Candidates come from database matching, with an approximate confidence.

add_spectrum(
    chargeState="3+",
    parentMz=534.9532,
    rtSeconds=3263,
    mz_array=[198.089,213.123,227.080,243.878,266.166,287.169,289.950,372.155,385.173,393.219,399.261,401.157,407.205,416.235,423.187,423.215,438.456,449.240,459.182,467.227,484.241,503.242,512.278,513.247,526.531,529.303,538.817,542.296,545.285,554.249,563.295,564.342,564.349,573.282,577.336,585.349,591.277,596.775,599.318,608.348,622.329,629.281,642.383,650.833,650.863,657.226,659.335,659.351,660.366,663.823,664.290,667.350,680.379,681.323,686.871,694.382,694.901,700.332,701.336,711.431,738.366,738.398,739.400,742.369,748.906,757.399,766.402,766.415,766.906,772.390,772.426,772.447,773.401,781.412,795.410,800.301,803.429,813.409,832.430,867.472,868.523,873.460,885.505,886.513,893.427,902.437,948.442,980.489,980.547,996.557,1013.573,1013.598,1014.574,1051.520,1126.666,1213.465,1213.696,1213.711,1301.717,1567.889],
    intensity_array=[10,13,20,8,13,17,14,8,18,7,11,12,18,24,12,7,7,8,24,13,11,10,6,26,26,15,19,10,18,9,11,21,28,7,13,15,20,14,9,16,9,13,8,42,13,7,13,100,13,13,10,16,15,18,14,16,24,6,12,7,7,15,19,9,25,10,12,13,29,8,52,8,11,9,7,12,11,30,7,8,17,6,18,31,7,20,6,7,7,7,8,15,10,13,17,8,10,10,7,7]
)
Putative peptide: AGSSSSLQLLFDHLK
Certainty: 0.99
Alternatives: -
Chemical formula: C71H115N19O23; Theoretical neutral mass: 1601.8413 Da; Error: -2.2 ppm; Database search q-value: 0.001; Protein: HEAT repeat domain-containing protein (NEF87_004949, A0ABY6I1H4); Position in protein: 126-140; Precursor neutral mass: 1601.838 Da; Residues the ladder does not order: G2-S3, D12-K15
Fragment annotation: 512.278 -> y4, 659.351 -> y5, 772.426 -> y6, 885.505 -> y7, 1013.573 -> y8, 1126.666 -> y9, 1213.696 -> y10, 650.863 -> y11(2+), 694.382 -> y12(2+), 766.415 -> y14(2+), 996.557 -> y8-NH3, 757.399 -> y14-H2O(2+), 198.089 -> b3-H2O, 372.155 -> b5-H2O, 459.182 -> b6-H2O, 700.332 -> b8-H2O, 813.409 -> b9-H2O, 663.823 -> b13-NH3(2+), 513.247 -> int(LFDH), 1014.574 -> y8+i

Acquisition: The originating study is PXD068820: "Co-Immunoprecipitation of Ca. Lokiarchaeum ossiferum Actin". This sample is of Candidatus Lokiarchaeum ossiferum origin. Experimental condition: material: formaldehyde-crosslinked cell lysate; treatment: anti-Lokiactin antibody pull-down; extract: immunoprecipitation, on-bead digest. Protein cleavage by trypsin. Instrument for these spectra: timsTOF HT.